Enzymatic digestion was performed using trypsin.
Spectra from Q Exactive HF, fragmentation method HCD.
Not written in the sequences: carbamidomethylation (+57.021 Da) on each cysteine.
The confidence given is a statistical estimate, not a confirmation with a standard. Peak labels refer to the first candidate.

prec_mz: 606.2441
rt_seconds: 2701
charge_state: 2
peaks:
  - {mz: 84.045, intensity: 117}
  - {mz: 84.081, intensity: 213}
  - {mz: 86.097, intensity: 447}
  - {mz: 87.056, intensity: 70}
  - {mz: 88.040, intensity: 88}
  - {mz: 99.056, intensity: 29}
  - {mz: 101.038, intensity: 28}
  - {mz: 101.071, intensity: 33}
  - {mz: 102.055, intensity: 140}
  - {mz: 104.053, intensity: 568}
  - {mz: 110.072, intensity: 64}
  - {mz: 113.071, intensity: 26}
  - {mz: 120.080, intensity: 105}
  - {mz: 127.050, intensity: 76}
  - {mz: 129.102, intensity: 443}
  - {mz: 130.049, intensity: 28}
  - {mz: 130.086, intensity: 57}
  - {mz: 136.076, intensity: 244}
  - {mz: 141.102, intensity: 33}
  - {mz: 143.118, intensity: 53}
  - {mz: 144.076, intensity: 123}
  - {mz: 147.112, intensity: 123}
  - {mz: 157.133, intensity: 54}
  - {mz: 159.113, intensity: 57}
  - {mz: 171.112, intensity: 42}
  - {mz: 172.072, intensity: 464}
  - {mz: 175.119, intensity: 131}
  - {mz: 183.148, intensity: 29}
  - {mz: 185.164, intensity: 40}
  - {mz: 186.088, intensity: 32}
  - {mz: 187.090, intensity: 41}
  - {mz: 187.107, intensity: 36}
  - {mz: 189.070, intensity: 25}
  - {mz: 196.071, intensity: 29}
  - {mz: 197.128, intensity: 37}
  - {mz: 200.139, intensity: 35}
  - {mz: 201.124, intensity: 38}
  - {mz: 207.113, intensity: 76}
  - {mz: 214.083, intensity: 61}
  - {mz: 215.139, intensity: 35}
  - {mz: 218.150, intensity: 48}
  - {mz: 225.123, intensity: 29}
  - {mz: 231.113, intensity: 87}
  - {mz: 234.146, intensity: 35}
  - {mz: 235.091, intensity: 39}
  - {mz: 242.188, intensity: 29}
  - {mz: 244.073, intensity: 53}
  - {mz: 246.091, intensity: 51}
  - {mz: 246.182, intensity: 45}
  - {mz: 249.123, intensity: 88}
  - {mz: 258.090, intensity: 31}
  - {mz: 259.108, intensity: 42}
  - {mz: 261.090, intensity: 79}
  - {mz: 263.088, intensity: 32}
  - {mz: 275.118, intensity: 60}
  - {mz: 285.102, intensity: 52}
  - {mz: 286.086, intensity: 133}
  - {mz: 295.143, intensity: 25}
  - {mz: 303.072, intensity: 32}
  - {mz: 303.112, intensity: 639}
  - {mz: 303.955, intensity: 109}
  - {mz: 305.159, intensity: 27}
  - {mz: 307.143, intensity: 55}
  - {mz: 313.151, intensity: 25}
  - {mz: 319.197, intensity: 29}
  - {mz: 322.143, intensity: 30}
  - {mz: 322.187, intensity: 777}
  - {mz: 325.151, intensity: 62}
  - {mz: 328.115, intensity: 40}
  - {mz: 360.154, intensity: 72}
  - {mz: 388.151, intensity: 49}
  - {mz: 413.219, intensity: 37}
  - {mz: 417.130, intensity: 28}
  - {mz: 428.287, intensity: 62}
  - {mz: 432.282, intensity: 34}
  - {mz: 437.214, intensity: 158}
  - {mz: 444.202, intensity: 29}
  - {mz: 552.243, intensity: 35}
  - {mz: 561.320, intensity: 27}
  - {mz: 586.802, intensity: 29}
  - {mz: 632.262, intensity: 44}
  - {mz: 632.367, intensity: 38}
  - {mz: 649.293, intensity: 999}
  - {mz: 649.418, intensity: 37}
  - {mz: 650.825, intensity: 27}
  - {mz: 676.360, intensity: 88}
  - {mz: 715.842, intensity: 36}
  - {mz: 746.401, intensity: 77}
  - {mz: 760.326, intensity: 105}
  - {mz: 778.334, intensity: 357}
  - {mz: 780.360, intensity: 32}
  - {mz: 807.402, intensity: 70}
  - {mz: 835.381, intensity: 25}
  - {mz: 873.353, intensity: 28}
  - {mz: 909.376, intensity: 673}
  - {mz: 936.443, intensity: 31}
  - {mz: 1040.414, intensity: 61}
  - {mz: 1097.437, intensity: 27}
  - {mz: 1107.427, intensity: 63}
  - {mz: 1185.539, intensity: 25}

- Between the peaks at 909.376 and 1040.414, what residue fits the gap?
  The gap equals 131.038 and corresponds to methionine (M), which has a residue mass of 131.040.

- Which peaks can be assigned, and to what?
  175.12	y1+ +R
322.19	y2+ +F
437.21	y3+ +D
552.24	y4+ +D
649.29	y5+ +P
325.15	y5++
778.33	y6+ +E
909.38	y7+ +M
1040.41	y8+ +M
1097.44	y9+ +G
172.07	b2+ +NG
303.11	b3+ +M
305.16	y2-NH3+
632.26	y5-NH3+
760.33	y6-H2O+
285.10	b3-H2O+
286.09	b3-NH3+
417.13	b4-NH3+
87.06	a1+
144.08	a2+
275.12	a3+
189.07	int. GM
235.09	int. MM-CO
261.09	int. ME
263.09	int. MM
328.12	int. PDD
84.05	imm(E-H2O)
88.04	imm(D)
102.06	imm(E)
104.05	imm(M)
120.08	imm(F)

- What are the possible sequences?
  NGMMEPDDFR [almost certain]